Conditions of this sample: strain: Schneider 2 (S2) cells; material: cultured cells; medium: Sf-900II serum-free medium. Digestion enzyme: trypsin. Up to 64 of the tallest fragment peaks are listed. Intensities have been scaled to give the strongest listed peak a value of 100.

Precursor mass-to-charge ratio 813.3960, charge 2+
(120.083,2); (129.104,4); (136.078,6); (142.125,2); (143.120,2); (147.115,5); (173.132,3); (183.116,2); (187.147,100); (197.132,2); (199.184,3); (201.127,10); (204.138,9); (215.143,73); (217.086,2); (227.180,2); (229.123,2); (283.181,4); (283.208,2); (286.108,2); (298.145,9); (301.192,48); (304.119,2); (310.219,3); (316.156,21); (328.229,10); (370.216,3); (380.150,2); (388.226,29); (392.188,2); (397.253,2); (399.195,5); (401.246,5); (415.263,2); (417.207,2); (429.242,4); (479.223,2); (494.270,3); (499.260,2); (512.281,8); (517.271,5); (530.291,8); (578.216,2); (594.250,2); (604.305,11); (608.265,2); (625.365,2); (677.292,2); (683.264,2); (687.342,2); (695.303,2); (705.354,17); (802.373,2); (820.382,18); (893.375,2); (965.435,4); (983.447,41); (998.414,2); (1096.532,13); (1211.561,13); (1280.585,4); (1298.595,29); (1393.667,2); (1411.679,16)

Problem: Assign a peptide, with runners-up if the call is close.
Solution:
- TLLSDIYDTSESPGK (0.99)

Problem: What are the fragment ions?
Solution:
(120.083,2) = none; (129.104,4) = y1-H2O; (136.078,6) = imm. Y; (142.125,2) = none; (143.120,2) = none; (147.115,5) = y1; (173.132,3) = int LS-CO; (183.116,2) = int LS-H2O; (187.147,100) = a2; (197.132,2) = b2-H2O; (199.184,3) = int LL-CO; (201.127,10) = int LS; (204.138,9) = y2; (215.143,73) = b2; (217.086,2) = int DT; (227.180,2) = int LL; (229.123,2) = int DI; (283.181,4) = y3-H2O; (283.208,2) = none; (286.108,2) = int DTS-H2O; (298.145,9) = int LSD-H2O; (301.192,48) = y3; (304.119,2) = int DTS; (310.219,3) = b3-H2O; (316.156,21) = int LSD; (328.229,10) = b3; (370.216,3) = y4-H2O; (380.150,2) = int YDT; (388.226,29) = y4; (392.188,2) = int DIY; (397.253,2) = b4-H2O; (399.195,5) = none; (401.246,5) = none; (415.263,2) = b4; (417.207,2) = none; (429.242,4) = int LLSD; (479.223,2) = int SDIY; (494.270,3) = none; (499.260,2) = y5-H2O; (512.281,8) = b5-H2O; (517.271,5) = y5; (530.291,8) = b5; (578.216,2) = none; (594.250,2) = none; (604.305,11) = y6; (608.265,2) = none; (625.365,2) = b6-H2O; (677.292,2) = none; (683.264,2) = none; (687.342,2) = y7-H2O; (695.303,2) = none; (705.354,17) = y7; (802.373,2) = y8-H2O; (820.382,18) = y8; (893.375,2) = none; (965.435,4) = y9-H2O; (983.447,41) = y9; (998.414,2) = none; (1096.532,13) = y10; (1211.561,13) = y11; (1280.585,4) = y12-H2O; (1298.595,29) = y12; (1393.667,2) = y13-H2O; (1411.679,16) = y13

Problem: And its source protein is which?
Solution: ATP-dependent RNA helicase p62 (Rm62, P19109), residues 518 to 532 (shared; other genes: 1).

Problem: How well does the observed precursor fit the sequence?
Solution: Theoretical m/z = 813.3989, thus error = -3.5 ppm.

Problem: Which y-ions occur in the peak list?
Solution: y1, y2, y3, y4, y5, y6, y7, y8, y9, y10, y11, y12 and y13.